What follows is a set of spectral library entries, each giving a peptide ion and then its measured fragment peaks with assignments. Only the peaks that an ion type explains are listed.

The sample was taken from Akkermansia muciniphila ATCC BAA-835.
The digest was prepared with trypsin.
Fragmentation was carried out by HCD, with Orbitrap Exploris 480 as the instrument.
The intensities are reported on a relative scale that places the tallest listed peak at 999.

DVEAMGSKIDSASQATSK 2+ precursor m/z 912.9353
{"mz": 129.102, "i": 276} = y1-H2O
{"mz": 147.112, "i": 135} = y1
{"mz": 187.107, "i": 428} = a2
{"mz": 215.102, "i": 466} = b2
{"mz": 216.134, "i": 113} = y2-H2O
{"mz": 234.144, "i": 377} = y2
{"mz": 335.192, "i": 468} = y3
{"mz": 344.145, "i": 730} = b3
{"mz": 406.229, "i": 297} = y4
{"mz": 415.182, "i": 999} = b4
{"mz": 534.285, "i": 111} = y5
{"mz": 546.222, "i": 166} = b5
{"mz": 621.320, "i": 240} = y6
{"mz": 640.328, "i": 156} = y13²⁺
{"mz": 690.275, "i": 120} = b7
{"mz": 692.360, "i": 104} = y7
{"mz": 705.847, "i": 261} = y14²⁺
{"mz": 741.367, "i": 473} = y15²⁺
{"mz": 779.388, "i": 423} = y8
{"mz": 796.881, "i": 118} = y16-H2O²⁺
{"mz": 805.888, "i": 365} = y16²⁺
{"mz": 855.421, "i": 148} = y17²⁺
{"mz": 894.415, "i": 505} = y9
{"mz": 903.933, "i": 461} = prec-H2O²⁺
{"mz": 904.430, "i": 673} = prec-NH3²⁺
{"mz": 931.455, "i": 238} = b9
{"mz": 1007.499, "i": 558} = y10
{"mz": 1046.488, "i": 261} = b10
{"mz": 1135.589, "i": 287} = y11
{"mz": 1222.624, "i": 218} = y12
{"mz": 1279.647, "i": 800} = y13
{"mz": 1410.691, "i": 306} = y14
{"mz": 1481.723, "i": 131} = y15
{"mz": 1490.681, "i": 78} = b15
Confidence in the match: confident, 99%

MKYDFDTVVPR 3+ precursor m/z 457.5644
{"mz": 104.053, "i": 222} = imm. M
{"mz": 120.081, "i": 320} = imm. F
{"mz": 136.076, "i": 139} = imm. Y
{"mz": 175.119, "i": 372} = y1
{"mz": 186.125, "i": 192} = y3²⁺
{"mz": 255.146, "i": 178} = y2-NH3
{"mz": 272.172, "i": 636} = y2
{"mz": 371.240, "i": 999} = y3
{"mz": 470.309, "i": 645} = y4
{"mz": 571.356, "i": 401} = y5
Confidence in the match: confident, 98%

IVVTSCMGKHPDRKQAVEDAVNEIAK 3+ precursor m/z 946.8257
{"mz": 129.102, "i": 245} = y1-H2O
{"mz": 147.113, "i": 247} = y1
{"mz": 185.165, "i": 765} = a2
{"mz": 213.160, "i": 999} = b2
{"mz": 218.150, "i": 461} = y2
{"mz": 312.228, "i": 212} = b3
{"mz": 331.235, "i": 166} = y3
{"mz": 744.425, "i": 273} = y7
{"mz": 785.934, "i": 252} = y14²⁺
{"mz": 843.091, "i": 294} = y23³⁺
{"mz": 876.108, "i": 756} = y24³⁺
{"mz": 891.972, "i": 635} = y16²⁺
{"mz": 909.134, "i": 205} = y25³⁺
{"mz": 940.824, "i": 227} = prec-H2O³⁺
{"mz": 941.154, "i": 534} = prec-NH3³⁺
{"mz": 960.500, "i": 589} = y17²⁺
{"mz": 1038.519, "i": 277} = b10-H2O
{"mz": 1048.027, "i": 169} = b19²⁺
{"mz": 1053.067, "i": 296} = y19²⁺
{"mz": 1118.585, "i": 163} = y20²⁺
{"mz": 1133.087, "i": 160} = b21²⁺
{"mz": 1170.088, "i": 250} = y21²⁺
{"mz": 1205.094, "i": 153} = y22-NH3²⁺
{"mz": 1213.603, "i": 372} = y22²⁺
{"mz": 1254.627, "i": 392} = b23²⁺
{"mz": 1264.128, "i": 646} = y23²⁺
{"mz": 1311.184, "i": 241} = b24²⁺
{"mz": 1313.666, "i": 589} = y24²⁺
Confidence in the match: confident, 99%

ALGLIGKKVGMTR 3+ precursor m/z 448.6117
{"mz": 143.118, "i": 80} = int LG-CO
{"mz": 157.133, "i": 500} = a2
{"mz": 171.113, "i": 70} = int LG
{"mz": 175.119, "i": 47} = y1
{"mz": 185.128, "i": 130} = b2
{"mz": 186.123, "i": 77} = int GK
{"mz": 242.150, "i": 70} = b3
{"mz": 276.168, "i": 17} = y2
{"mz": 284.196, "i": 32} = int LGL
{"mz": 299.207, "i": 22} = int IGK
{"mz": 346.197, "i": 18} = y6²⁺
{"mz": 368.228, "i": 18} = y10³⁺
{"mz": 387.238, "i": 40} = y11³⁺
{"mz": 410.246, "i": 29} = y7²⁺
{"mz": 424.932, "i": 54} = y12³⁺
{"mz": 438.758, "i": 212} = y8²⁺
{"mz": 464.228, "i": 172} = y4
{"mz": 495.299, "i": 303} = y9²⁺
{"mz": 551.841, "i": 67} = y10²⁺
{"mz": 563.296, "i": 187} = y5
{"mz": 571.348, "i": 22} = y11-H2O²⁺
{"mz": 571.844, "i": 27} = y11-NH3²⁺
{"mz": 580.352, "i": 999} = y11²⁺
{"mz": 636.893, "i": 117} = y12²⁺
{"mz": 691.392, "i": 197} = y6
{"mz": 819.484, "i": 41} = y7
{"mz": 876.509, "i": 186} = y8
{"mz": 989.593, "i": 40} = y9
Confidence in the match: confident, 99%

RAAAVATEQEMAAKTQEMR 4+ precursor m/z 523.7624
{"mz": 101.071, "i": 156} = imm. Q
{"mz": 102.055, "i": 339} = imm. E
{"mz": 175.119, "i": 145} = y1
{"mz": 258.108, "i": 154} = int EQ
{"mz": 306.159, "i": 272} = y2
{"mz": 370.220, "i": 612} = b4
{"mz": 376.707, "i": 159} = b8-H2O²⁺
{"mz": 396.707, "i": 172} = y6²⁺
{"mz": 432.224, "i": 184} = y7²⁺
{"mz": 441.295, "i": 287} = a5
{"mz": 467.743, "i": 371} = y8²⁺
{"mz": 469.288, "i": 999} = b5
{"mz": 512.330, "i": 216} = a6
{"mz": 533.262, "i": 507} = y9²⁺
{"mz": 540.325, "i": 791} = b6
{"mz": 563.257, "i": 169} = y4
{"mz": 588.779, "i": 188} = y10-H2O²⁺
{"mz": 597.783, "i": 401} = y10²⁺
{"mz": 623.362, "i": 316} = b7-H2O
{"mz": 641.374, "i": 267} = b7
{"mz": 652.807, "i": 257} = y11-H2O²⁺
{"mz": 653.300, "i": 564} = y11-NH3²⁺
{"mz": 661.814, "i": 267} = y11²⁺
{"mz": 664.307, "i": 685} = y5
{"mz": 726.331, "i": 163} = y12²⁺
{"mz": 770.415, "i": 234} = b8
{"mz": 776.856, "i": 167} = y13²⁺
{"mz": 792.403, "i": 334} = y6
{"mz": 863.442, "i": 352} = y7
{"mz": 934.476, "i": 326} = y8
{"mz": 1065.520, "i": 202} = y9
Confidence in the match: confident, 99%